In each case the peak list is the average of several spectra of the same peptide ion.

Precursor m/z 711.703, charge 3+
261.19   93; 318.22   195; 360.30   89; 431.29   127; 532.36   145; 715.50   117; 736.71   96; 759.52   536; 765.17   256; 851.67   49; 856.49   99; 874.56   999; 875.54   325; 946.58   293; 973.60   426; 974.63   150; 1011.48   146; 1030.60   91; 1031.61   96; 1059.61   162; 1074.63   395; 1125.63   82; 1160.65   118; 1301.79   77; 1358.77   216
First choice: TDKPYGIGGGLTVDVDANGRK
Est. probability: 99%
Modified residues: none
Chemical formula: C91H149N27O32
Intensity explained: 81%
Annotation: 874.56 -> y8 | 759.52 -> y7 | 973.60 -> y9 | 1074.63 -> y10 | 875.54 -> y8 isotope | 946.58 -> b10 | 765.17 -> y16^2+ | 1358.77 -> y14 | 1059.61 -> b11 | 974.63 -> y9 isotope | 1160.65 -> b12 | 856.49 -> y8-18 | 1031.61 -> a11 | 736.71 -> y15^2+ | 360.30 -> y3 | 1301.79 -> y13

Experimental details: The sample was prepared from Zea mays. Precursor fragmentation: HCD. Fragment masses are of low resolution, good to about 0.5 m/z.